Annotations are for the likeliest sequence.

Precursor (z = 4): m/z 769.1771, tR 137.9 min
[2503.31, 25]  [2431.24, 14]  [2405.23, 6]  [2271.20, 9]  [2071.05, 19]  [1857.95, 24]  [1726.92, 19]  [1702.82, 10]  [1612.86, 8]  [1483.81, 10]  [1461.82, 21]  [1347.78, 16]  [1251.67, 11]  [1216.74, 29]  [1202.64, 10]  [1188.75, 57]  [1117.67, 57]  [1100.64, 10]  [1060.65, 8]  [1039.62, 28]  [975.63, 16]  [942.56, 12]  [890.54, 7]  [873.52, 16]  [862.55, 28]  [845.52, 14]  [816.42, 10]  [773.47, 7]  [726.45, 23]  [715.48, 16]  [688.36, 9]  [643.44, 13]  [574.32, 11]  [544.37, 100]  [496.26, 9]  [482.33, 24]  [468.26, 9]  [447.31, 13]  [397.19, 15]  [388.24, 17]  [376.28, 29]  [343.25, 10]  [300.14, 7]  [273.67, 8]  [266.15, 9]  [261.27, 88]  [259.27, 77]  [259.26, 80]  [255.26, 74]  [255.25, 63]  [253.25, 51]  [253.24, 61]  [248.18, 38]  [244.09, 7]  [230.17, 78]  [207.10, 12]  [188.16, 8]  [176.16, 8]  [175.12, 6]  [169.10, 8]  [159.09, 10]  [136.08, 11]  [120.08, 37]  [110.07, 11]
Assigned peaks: 376.28 -> y1, 447.31 -> y2, 544.37 -> y3, 643.44 -> y4, 845.52 -> y6, 942.56 -> y7, 1039.62 -> y8, 1483.81 -> y12, 1612.86 -> y13, 1726.92 -> y14, 1857.95 -> y15, 2071.05 -> y18, 343.25 -> b1, 890.54 -> b5, 1060.65 -> b7, 1117.67 -> b8, 1216.74 -> b9, 1347.78 -> b10, 1461.82 -> b11, 2431.24 -> b20, 482.33 -> b2-NH3, 726.45 -> b4-NH3, 873.52 -> b5-NH3, 1100.64 -> b8-NH3, 862.55 -> a5, 1188.75 -> a9, 266.15 -> internal-PPA, 300.14 -> internal-PAM, 397.19 -> internal-PPAM, 496.26 -> internal-PPAMV, 120.08 -> F immonium, 230.17 -> whole tag
Plausible peptides:
  [+229.1629]-LRPFFLGGVMNESSNRPPAMVPAK[+229.1629] | 99%
Mods: a TMT 6/10/11-plex tag on the N-terminus and a TMT 6/10/11-plex tag on K24 | Monoisotopic mass: 3072.6771 Da | Precursor mass error: +0.7 ppm | Intensity explained: 49% | Cleavages seen: 16 of 23 | Protein match: Glutathione S-transferase kappa (MGAL_10B065926, A0A8B6DPN9) | Position in protein: 41-64 | Organism: Mytilus galloprovincialis | Residues whose order the peaks leave open: R2-F5, S13-R16, A19-M20

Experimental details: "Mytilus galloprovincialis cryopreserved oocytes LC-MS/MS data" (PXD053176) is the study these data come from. Taxonomy: Mytilus galloprovincialis. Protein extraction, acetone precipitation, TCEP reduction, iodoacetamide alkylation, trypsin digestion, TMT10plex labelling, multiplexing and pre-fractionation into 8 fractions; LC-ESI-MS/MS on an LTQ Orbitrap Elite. Recorded for this sample: material: oocytes; multiplexed conditions: seawater control, DMSO 1.5 M, ethylene glycol 1.5 M, each cryoprotectant with flash freezing or monitored slow freezing; fraction: 8. The proteins underwent trypsin digestion. Spectra from LTQ Orbitrap Elite.